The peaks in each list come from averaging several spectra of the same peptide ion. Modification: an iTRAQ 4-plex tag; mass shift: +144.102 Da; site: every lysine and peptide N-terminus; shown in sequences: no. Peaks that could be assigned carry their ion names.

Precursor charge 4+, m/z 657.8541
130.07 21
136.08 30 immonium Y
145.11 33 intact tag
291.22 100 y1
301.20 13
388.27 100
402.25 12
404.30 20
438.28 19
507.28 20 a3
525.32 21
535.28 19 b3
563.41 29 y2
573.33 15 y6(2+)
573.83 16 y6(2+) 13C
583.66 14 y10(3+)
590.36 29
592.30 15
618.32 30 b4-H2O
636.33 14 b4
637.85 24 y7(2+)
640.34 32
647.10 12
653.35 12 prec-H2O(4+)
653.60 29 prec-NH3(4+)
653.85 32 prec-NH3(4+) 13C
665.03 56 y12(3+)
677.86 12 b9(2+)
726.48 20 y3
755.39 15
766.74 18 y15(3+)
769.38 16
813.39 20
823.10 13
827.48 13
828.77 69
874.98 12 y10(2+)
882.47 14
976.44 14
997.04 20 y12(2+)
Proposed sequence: WGFTPFSKDEYQQYKK (0.99)
Modified residues: only the fixed ones | Calculated monoisotopic mass: 2627.3871 Da | Explained intensity: 54% | Backbone bonds with an ion: 9 of 15 | Order not fixed by the main ion series: G2-F3, P5-F6, S7-D9, Y11-Q13

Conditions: Species: Plasmodium falciparum. Precursors were fragmented using HCD.